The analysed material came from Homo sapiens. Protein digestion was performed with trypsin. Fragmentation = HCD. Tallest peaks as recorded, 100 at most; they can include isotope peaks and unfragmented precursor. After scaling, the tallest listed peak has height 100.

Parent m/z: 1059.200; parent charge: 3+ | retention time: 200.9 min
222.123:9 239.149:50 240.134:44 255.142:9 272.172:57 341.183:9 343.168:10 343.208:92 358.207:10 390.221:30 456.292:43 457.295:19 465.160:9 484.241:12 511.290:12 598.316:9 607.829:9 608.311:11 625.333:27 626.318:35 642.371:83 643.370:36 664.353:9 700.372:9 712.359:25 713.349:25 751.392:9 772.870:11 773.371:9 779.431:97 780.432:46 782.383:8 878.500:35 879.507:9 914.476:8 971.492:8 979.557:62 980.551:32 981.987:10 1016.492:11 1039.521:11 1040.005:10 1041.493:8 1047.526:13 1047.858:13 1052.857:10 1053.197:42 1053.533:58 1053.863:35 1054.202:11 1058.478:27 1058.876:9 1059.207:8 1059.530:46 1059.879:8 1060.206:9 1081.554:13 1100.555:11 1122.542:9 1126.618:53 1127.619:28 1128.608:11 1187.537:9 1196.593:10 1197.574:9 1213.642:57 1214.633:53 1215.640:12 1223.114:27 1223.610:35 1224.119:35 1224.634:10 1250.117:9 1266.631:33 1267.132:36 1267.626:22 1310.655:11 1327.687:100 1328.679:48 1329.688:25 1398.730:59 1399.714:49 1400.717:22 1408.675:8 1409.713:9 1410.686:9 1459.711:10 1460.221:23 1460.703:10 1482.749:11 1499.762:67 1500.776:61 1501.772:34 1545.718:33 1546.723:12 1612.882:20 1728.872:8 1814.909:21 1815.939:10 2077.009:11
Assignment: QKTGLDSPTGIDFSDITANSFTVHWIAPR at M+1 [90%]
Modified residues: none
Formula: C142H216N38O45
Theoretical neutral mass: 3173.5782 Da
Intensity explained: 79%
Protein: Fibronectin (FN1, P02751)
Observed mass: 3174.578 Da (M+1 peak)
Residues whose order the peaks leave open: Q1-K2, G4-D6, P8-I11, D12-F13, S14-D15, P28-R29
Peak assignments: 239.149: b2-H2O; 240.134: b2-NH3; 255.142: y2-NH3; 272.172: y2; 341.183: b3-NH3; 343.208: y3; 358.207: b3; 390.221: y6 2+; 456.292: y4; 457.295: y4 M+1; 465.160: DFSD internal; 484.241: b10-H2O 2+; 511.290: b5-NH3; 598.316: y10-H2O 2+; 625.333: b6-H2O; 626.318: b6-NH3; 642.371: y5; 643.370: y5 M+1; 664.353: y11 2+; 712.359: b7-H2O; 713.349: b7-NH3; 772.870: b15-H2O 2+; 773.371: b15-H2O 2+ M+1; 779.431: y6; 780.432: y6 M+1; 878.500: y7; 879.507: y7 M+1; 979.557: y8; 1016.492: b20-NH3 2+; 1052.857: parent-H2O 3+; 1053.197: parent-NH3 3+; 1053.533: parent-NH3 3+ M+1; 1053.863: parent-NH3 3+ M+2; 1054.202: parent-NH3 3+ M+3; 1081.554: b11-NH3; 1126.618: y9; 1127.619: y9 M+1; 1196.593: b12-NH3; 1213.642: y10; 1223.114: y22 2+; 1223.610: y22 2+ M+1; 1224.119: y22 2+ M+2; 1266.631: y23 2+; 1267.132: y23 2+ M+1; 1267.626: y23 2+ M+2; 1310.655: y11-NH3; 1327.687: y11; 1328.679: y11 M+1; 1329.688: y11 M+2; 1398.730: y12; 1459.711: y27 2+; 1460.221: y27 2+ M+1; 1482.749: y13-NH3; 1499.762: y13; 1500.776: y13 M+1; 1501.772: y13 M+2; 1545.718: b15-NH3; 1546.723: b15-NH3 M+1; 1612.882: y14; 1814.909: y16; 2077.009: y18